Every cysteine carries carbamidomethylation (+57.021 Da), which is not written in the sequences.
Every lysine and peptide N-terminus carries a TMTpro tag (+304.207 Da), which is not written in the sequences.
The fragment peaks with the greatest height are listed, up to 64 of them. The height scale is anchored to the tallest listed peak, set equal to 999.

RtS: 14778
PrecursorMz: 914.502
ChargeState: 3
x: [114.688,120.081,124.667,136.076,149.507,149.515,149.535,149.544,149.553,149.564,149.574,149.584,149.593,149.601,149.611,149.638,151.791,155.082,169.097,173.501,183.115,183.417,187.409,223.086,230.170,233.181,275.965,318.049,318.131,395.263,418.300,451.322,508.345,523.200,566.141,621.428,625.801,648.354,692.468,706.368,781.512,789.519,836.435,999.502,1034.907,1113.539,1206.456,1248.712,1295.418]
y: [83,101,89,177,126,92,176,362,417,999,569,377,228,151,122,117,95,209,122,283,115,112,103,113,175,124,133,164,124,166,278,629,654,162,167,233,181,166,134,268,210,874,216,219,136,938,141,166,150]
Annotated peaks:
- 451.322: y1 +K
- 508.345: y2 +G
- 621.428: y3 +I
- 692.468: y4 +A
- 789.519: y5 +P
- 395.263: y5++
- 1248.712: y9
- 418.300: b1 +L
- 648.354: b3 +DD
- 836.435: b5 +TS
- 999.502: b6 +Y
- 1113.539: b7 +N
- 136.076: imm. Y
Possible peptides:
1) LDDTSYNPGLLTTQEPAIGK (0.99)
Calculated mass: 2740.4780 Da | Matched intensity: 40% | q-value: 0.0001 | From protein: Junctional cadherin 5-associated protein (Jcad, Q5DTX6) | Protein positions: 451-470 | Taxon: Mus musculus | Measured neutral mass: 2740.484 Da | Order not fixed by the main ion series: T4-S5, P8-L11, T12-E15

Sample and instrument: Taxon: Mus musculus. enzyme=trypsin. Setup: Orbitrap Fusion, HCD.